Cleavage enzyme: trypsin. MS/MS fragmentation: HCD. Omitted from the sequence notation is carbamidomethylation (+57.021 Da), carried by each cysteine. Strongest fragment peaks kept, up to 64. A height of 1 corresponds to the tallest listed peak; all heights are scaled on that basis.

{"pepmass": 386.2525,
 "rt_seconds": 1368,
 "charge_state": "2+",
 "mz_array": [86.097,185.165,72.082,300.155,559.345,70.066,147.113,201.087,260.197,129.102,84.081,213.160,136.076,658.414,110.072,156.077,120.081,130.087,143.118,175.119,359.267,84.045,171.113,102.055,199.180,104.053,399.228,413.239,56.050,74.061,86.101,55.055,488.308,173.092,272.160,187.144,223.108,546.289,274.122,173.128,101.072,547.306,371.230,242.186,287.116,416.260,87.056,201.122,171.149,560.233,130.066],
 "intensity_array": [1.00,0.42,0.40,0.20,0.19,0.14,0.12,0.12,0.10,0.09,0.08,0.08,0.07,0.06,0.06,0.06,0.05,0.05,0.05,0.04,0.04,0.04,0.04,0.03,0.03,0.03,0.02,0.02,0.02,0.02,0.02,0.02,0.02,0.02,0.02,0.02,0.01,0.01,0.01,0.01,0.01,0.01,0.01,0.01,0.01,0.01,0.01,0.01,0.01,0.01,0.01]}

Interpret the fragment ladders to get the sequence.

With a charge of 2+, the precursor at m/z 386.2525 amounts to 770.490 Da as a neutral molecule.

We read the y series from the C-terminus, starting from water plus a proton (19.018):
y1 147.113: +128.095 = K
y2 260.197: +113.084 = L/I
y3 359.267: +99.070 = V
y4 488.308: +129.041 = E
y5 559.345: +71.037 = A
y6 658.414: +99.069 = V
Intact peptide (MH+) less the final y ion: 113.08 = L/I

Starting from a proton (1.007), the b series reads from the N-terminus:
b2 213.160: +212.153 = a gap, perhaps L/I + V
b4 413.239: +200.079 = a gap, perhaps A + E
Difference between MH+ less water and the last b ion: 340.25 = an unassigned stretch

The matching sequence is LVAEVIK, which has a calculated mass of 770.490 Da. The masses do not tell L from I, so that choice is not read from the ladders.

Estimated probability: 99%
Assigned peaks: {"immonium V": 72.082, "immonium E-H2O": 84.045, "immonium K-NH3": 84.081, "immonium L/I": 86.097, "immonium E": 102.055, "y1-H2O": 129.102, "y1-NH3": 130.087, "int(VA-CO)": 143.118, "y1": 147.113, "int(VA)": 171.113, "int(AE-CO)": 173.092, "a2": 185.165, "int(AE)": 201.087, "b2": 213.160, "y2-H2O": 242.186, "y2": 260.197, "int(VAE)": 300.155, "y3": 359.267, "b4": 413.239, "y4": 488.308, "y5": 559.345, "y6": 658.414}